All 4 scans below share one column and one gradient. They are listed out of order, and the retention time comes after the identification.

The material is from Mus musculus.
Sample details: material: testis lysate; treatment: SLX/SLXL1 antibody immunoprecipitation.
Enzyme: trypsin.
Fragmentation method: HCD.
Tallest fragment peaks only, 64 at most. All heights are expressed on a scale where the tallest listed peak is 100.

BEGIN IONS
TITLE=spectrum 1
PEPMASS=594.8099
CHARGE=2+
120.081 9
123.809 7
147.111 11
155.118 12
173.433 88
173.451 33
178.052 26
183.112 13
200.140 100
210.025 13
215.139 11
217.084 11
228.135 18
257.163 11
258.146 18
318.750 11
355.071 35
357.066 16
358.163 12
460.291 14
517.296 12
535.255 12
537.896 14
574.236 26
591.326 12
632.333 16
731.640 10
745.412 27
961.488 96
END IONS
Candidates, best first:
#1 NLSELDEIQK (0.99)
Peak labels:
ion	m/z
a2	200.140
y8	961.488
y6	745.412
y2-17	258.146
b2	228.135
y5	632.333
internal ELD	358.163
y4	517.296
y2-18	257.163
y1	147.111
internal SE	217.084
RT (min): 78.6

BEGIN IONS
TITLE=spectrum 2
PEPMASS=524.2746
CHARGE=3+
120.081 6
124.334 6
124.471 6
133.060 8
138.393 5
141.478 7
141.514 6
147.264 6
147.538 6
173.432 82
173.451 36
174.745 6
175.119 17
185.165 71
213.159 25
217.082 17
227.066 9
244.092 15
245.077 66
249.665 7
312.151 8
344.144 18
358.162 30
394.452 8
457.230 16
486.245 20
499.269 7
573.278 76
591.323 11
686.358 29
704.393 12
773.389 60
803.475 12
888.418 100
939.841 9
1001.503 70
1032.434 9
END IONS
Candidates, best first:
#1 IVDEILDSLSSSHR (0.99)
Peak labels:
ion	m/z
y8	888.418
y5	573.278
a2	185.165
y9	1001.503
internal DE	245.077
y7	773.389
internal DEI	358.162
y6	686.358
b2	213.159
y4	486.245
internal VDE	344.144
y1	175.119
internal DE-28	217.082
b4	457.230
internal DE-18	227.066
RT (min): 107.0

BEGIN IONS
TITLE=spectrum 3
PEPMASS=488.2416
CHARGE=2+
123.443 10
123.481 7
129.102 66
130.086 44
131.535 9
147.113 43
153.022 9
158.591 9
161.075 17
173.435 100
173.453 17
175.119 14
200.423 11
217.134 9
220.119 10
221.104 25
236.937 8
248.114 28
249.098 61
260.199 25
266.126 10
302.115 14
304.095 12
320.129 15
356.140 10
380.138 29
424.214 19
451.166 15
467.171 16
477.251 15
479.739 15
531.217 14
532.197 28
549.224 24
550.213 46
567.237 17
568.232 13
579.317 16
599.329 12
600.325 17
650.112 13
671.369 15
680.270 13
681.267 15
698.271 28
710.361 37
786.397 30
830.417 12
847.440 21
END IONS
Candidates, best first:
#1 QHMSTMIK (0.98)
Peak labels:
ion	m/z
y1-18	129.102
b2-17	249.098
y1-17	130.086
y1	147.113
y6	710.361
b3-17	380.138
b2-18	248.114
b6-18	698.271
y2	260.199
y7^2+	424.214
b5-18	567.237
y5	579.317
b4-17	467.171
internal MST	320.129
internal HMS	356.140
b2	266.126
RT (min): 37.1

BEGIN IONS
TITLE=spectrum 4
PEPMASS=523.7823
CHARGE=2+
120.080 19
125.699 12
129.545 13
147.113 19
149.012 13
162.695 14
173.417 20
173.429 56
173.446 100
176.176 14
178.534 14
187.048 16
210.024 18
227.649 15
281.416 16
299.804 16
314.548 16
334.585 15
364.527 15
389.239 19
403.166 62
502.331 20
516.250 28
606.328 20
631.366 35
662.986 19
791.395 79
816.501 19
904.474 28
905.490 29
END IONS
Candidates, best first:
#1 AALC(+57.02)ELLEK (0.99)
Peak labels:
ion	m/z
y6	791.395
internal LC(+57.02)E	403.166
y5	631.366
internal LC(+57.02)EL	516.250
y7	904.474
y1	147.113
y3	389.239
RT (min): 92.1